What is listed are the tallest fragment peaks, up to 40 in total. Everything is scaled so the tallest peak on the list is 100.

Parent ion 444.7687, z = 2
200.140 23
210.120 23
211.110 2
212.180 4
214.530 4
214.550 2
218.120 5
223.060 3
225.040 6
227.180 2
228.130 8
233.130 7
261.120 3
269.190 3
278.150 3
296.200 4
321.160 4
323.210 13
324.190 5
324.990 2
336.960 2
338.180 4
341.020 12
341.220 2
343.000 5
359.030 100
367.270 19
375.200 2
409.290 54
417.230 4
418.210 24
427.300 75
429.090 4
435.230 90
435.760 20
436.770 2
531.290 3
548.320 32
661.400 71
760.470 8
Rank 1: QVIIPYR
Probability correct: 99%
Modified residues: none; Calculated mass: 887.5229 Da; Mass error: -0.0 ppm; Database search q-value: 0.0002; From protein: NADH dehydrogenase [ubiquinone] 1 alpha subcomplex subunit 9, mitochondrial (Ndufa9, Q5BK63); Protein positions: 79-85; Peptide ends: one end was not made by the enzyme
What each peak is:
200.140 23 a2
210.120 23 b2-H2O
211.110 2 b2-NH3
212.180 4 n/a
214.530 4 n/a
214.550 2 n/a
218.120 5 n/a
223.060 3 n/a
225.040 6 n/a
227.180 2 n/a
228.130 8 b2
233.130 7 n/a
261.120 3 int(PY)
269.190 3 n/a
278.150 3 n/a
296.200 4 n/a
321.160 4 y2-NH3
323.210 13 b3-H2O
324.190 5 b3-NH3
324.990 2 n/a
336.960 2 n/a
338.180 4 y2
341.020 12 n/a
341.220 2 b3
343.000 5 n/a
359.030 100 n/a
367.270 19 n/a
375.200 2 n/a
409.290 54 n/a
417.230 4 n/a
418.210 24 y3-NH3
427.300 75 n/a
429.090 4 n/a
435.230 90 y3
435.760 20 prec-H2O^2+
436.770 2 n/a
531.290 3 y4-NH3
548.320 32 y4
661.400 71 y5
760.470 8 y6

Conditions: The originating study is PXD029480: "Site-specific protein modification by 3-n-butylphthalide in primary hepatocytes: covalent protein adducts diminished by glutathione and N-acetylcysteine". Sample species: Rattus norvegicus. Digestion of the proteins employed trypsin. Data were collected on Q Exactive HF-X.